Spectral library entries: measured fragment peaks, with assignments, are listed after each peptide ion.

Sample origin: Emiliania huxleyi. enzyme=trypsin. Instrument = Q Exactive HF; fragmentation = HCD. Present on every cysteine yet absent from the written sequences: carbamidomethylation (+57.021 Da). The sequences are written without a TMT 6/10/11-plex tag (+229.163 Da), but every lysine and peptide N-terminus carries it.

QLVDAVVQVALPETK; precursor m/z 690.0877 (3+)
m/z:101.071; height:0.078; assignment:immonium Q | m/z:103.055; height:0.067 | m/z:117.103; height:0.052 | m/z:120.081; height:0.562 | m/z:132.102; height:0.050 | m/z:136.076; height:0.097 | m/z:143.118; height:0.072; assignment:internal-AV-CO | m/z:157.134; height:0.048
m/z:158.060; height:0.057 | m/z:159.092; height:0.044 | m/z:171.113; height:0.081; assignment:internal-AV | m/z:173.150; height:0.044 | m/z:175.087; height:0.165 | m/z:175.119; height:0.058 | m/z:182.129; height:0.077 | m/z:183.113; height:0.127
m/z:183.150; height:0.057 | m/z:185.117; height:0.082 | m/z:186.153; height:0.046 | m/z:188.160; height:0.053 | m/z:199.108; height:0.223; assignment:internal-PE-CO | m/z:200.140; height:0.115; assignment:internal-VQ-CO | m/z:203.139; height:0.046 | m/z:211.108; height:0.085
m/z:226.119; height:0.058 | m/z:227.103; height:0.172; assignment:internal-PE | m/z:228.135; height:0.547; assignment:internal-VQ | m/z:230.171; height:0.794; assignment:cleaved tag | m/z:248.181; height:0.113 | m/z:281.161; height:0.070 | m/z:285.695; height:0.097 | m/z:299.172; height:0.100; assignment:internal-QVA
m/z:301.208; height:0.052 | m/z:301.244; height:0.046 | m/z:327.203; height:0.055; assignment:internal-VVQ | m/z:329.239; height:0.078 | m/z:343.208; height:0.163; assignment:y4-H2O++ | m/z:352.213; height:0.189; assignment:y4++ | m/z:358.229; height:0.158; assignment:b1 | m/z:376.276; height:0.560; assignment:y1
m/z:378.727; height:0.314 | m/z:414.293; height:0.051 | m/z:416.235; height:0.044 | m/z:428.261; height:0.351 | m/z:442.323; height:0.060 | m/z:447.313; height:0.154 | m/z:471.313; height:0.203; assignment:b2 | m/z:477.324; height:0.647; assignment:y2
m/z:477.795; height:0.110 | m/z:546.325; height:0.271 | m/z:570.382; height:0.144; assignment:b3 | m/z:576.357; height:0.072 | m/z:588.356; height:0.071; assignment:y3-H2O | m/z:606.367; height:0.190; assignment:y3 | m/z:616.350; height:0.052 | m/z:685.409; height:0.551; assignment:b4
m/z:687.387; height:0.046 | m/z:703.419; height:0.769; assignment:y4 | m/z:756.446; height:0.840; assignment:b5 | m/z:816.504; height:0.070; assignment:y5 | m/z:827.520; height:0.054; assignment:a6 | m/z:855.514; height:1.000; assignment:b6 | m/z:954.583; height:0.222; assignment:b7 | m/z:1082.641; height:0.048; assignment:b8
Confidence: 99%

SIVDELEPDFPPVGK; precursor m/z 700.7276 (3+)
m/z:102.055; height:0.106; assignment:immonium E | m/z:116.071; height:0.059 | m/z:120.081; height:0.502; assignment:immonium F | m/z:136.076; height:0.157 | m/z:141.102; height:0.069 | m/z:155.082; height:0.092 | m/z:157.134; height:0.078 | m/z:158.093; height:0.077
m/z:159.092; height:0.064 | m/z:169.134; height:0.333; assignment:internal-PV-CO | m/z:173.150; height:0.063 | m/z:175.119; height:0.408 | m/z:183.150; height:0.057 | m/z:185.092; height:0.184; assignment:internal-PD-CO | m/z:185.129; height:0.064 | m/z:187.144; height:0.117
m/z:197.129; height:0.222; assignment:internal-PV | m/z:199.072; height:0.084 | m/z:201.087; height:0.130 | m/z:213.087; height:0.563; assignment:internal-PD | m/z:215.139; height:0.170 | m/z:217.064; height:0.070 | m/z:217.134; height:0.071 | m/z:224.103; height:0.096
m/z:230.171; height:0.722; assignment:cleaved tag | m/z:242.114; height:0.067 | m/z:242.150; height:0.091 | m/z:248.181; height:0.121 | m/z:263.139; height:0.610 | m/z:268.141; height:0.078 | m/z:286.151; height:0.178 | m/z:286.176; height:0.261
m/z:315.213; height:0.402; assignment:y4++ | m/z:317.202; height:0.122; assignment:b1 | m/z:332.161; height:0.062 | m/z:343.255; height:0.084 | m/z:360.156; height:0.061; assignment:internal-PDF | m/z:361.183; height:0.087 | m/z:363.740; height:0.649; assignment:y5++ | m/z:376.276; height:0.508; assignment:y1
m/z:430.287; height:0.120; assignment:b2 | m/z:431.748; height:0.108 | m/z:433.298; height:1.000; assignment:y2 | m/z:442.240; height:0.113 | m/z:447.314; height:0.065 | m/z:467.266; height:0.078 | m/z:470.273; height:0.058 | m/z:473.329; height:0.202
m/z:486.765; height:0.063 | m/z:529.356; height:0.070; assignment:b3 | m/z:532.366; height:0.324; assignment:y3 | m/z:540.800; height:0.069 | m/z:543.335; height:0.088 | m/z:547.248; height:0.076 | m/z:614.372; height:0.142 | m/z:629.419; height:0.540; assignment:y4
m/z:644.382; height:0.224; assignment:b4 | m/z:650.842; height:0.165 | m/z:657.406; height:0.145 | m/z:685.409; height:0.126 | m/z:726.472; height:0.185; assignment:y5 | m/z:773.425; height:0.171; assignment:b5 | m/z:886.509; height:0.060; assignment:b6 | m/z:1015.551; height:0.056; assignment:b7
Confidence: 99%

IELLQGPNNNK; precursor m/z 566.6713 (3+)
m/z:101.071; height:0.084; assignment:immonium Q | m/z:115.087; height:0.033 | m/z:141.066; height:0.024 | m/z:155.082; height:0.083; assignment:internal-GP | m/z:167.082; height:0.089 | m/z:168.077; height:0.051 | m/z:169.061; height:0.023 | m/z:173.150; height:0.028
m/z:176.160; height:0.023 | m/z:184.108; height:0.040; assignment:internal-PN-CO | m/z:186.088; height:0.029; assignment:internal-QG | m/z:186.153; height:0.021 | m/z:188.160; height:0.031 | m/z:212.067; height:0.034 | m/z:212.103; height:0.220; assignment:internal-PN | m/z:224.103; height:0.032
m/z:229.093; height:0.021; assignment:internal-NN | m/z:229.167; height:0.040 | m/z:230.170; height:1.000; assignment:cleaved tag | m/z:248.181; height:0.021 | m/z:252.098; height:0.023 | m/z:269.124; height:0.029; assignment:internal-GPN | m/z:285.658; height:0.023 | m/z:309.119; height:0.059
m/z:312.171; height:0.021 | m/z:313.244; height:0.125 | m/z:315.259; height:0.135; assignment:a1 | m/z:326.146; height:0.030; assignment:internal-PNN | m/z:330.270; height:0.030 | m/z:335.135; height:0.033 | m/z:343.254; height:0.181; assignment:b1 | m/z:366.141; height:0.031
m/z:368.695; height:0.023 | m/z:376.276; height:0.418; assignment:y1 | m/z:379.173; height:0.023 | m/z:382.692; height:0.035 | m/z:391.206; height:0.055 | m/z:399.719; height:0.047; assignment:y5-NH3++ | m/z:406.135; height:0.031 | m/z:407.120; height:0.026
m/z:408.232; height:0.043; assignment:y5++ | m/z:428.230; height:0.021; assignment:y6-NH3++ | m/z:444.302; height:0.103; assignment:a2 | m/z:456.266; height:0.042 | m/z:471.294; height:0.044 | m/z:472.297; height:0.906; assignment:b2 | m/z:490.319; height:0.211; assignment:y2 | m/z:557.386; height:0.145; assignment:a3
m/z:570.309; height:0.046 | m/z:584.376; height:0.041 | m/z:585.381; height:0.903; assignment:b3 | m/z:587.335; height:0.084; assignment:y3-NH3 | m/z:604.362; height:0.170; assignment:y3 | m/z:670.470; height:0.046; assignment:a4 | m/z:684.351; height:0.039 | m/z:698.465; height:0.310; assignment:b4
m/z:701.378; height:0.086; assignment:y4-NH3 | m/z:715.491; height:0.053 | m/z:718.404; height:0.078; assignment:y4 | m/z:729.372; height:0.035 | m/z:815.456; height:0.025; assignment:y5 | m/z:826.523; height:0.074; assignment:b5 | m/z:855.450; height:0.026; assignment:y6-NH3 | m/z:883.545; height:0.045; assignment:b6
Confidence: 99%